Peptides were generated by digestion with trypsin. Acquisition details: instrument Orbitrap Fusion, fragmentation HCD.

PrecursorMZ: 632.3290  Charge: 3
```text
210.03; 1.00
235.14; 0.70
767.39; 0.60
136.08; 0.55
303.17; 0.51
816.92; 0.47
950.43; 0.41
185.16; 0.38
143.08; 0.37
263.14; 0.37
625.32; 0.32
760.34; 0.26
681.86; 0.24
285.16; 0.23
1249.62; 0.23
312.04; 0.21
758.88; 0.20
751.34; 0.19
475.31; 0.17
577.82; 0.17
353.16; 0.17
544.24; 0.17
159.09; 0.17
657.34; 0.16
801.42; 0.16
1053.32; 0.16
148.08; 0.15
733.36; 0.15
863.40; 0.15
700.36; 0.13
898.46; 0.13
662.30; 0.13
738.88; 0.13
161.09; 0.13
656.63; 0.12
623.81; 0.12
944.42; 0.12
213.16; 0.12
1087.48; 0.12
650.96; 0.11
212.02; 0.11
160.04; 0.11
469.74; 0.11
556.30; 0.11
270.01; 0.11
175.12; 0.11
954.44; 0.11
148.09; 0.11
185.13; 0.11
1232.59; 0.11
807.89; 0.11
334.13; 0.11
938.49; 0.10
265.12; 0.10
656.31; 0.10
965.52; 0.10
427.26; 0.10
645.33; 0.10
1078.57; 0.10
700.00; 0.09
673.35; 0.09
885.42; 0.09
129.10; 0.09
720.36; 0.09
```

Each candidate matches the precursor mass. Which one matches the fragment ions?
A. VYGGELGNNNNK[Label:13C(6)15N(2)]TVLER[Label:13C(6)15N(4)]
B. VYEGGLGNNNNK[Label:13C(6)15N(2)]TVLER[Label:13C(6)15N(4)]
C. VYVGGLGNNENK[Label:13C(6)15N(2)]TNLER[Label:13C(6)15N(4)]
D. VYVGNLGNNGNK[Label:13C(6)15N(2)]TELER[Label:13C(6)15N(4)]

Result: D, VYVGNLGNNGNK[Label:13C(6)15N(2)]TELER[Label:13C(6)15N(4)].

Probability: 99%
Peak assignments:
- 235.14: a(2)+
- 767.39: y(14)++
- 136.08: imm Y
- 816.92: y(15)++
- 263.14: b(2)+
- 625.32: y(11)++
- 681.86: y(12)++
- 285.16: GNL internal
- 1249.62: y(11)+
- 758.88: y(14)-NH3++
- 657.34: y(5)+
- 898.46: y(16)++
- 738.88: y(13)++
- 556.30: y(4)+
- 185.13: y(1)+
- 1232.59: y(11)-NH3+
- 427.26: y(3)+
- 1078.57: y(9)+
- 673.35: y(12)-NH3++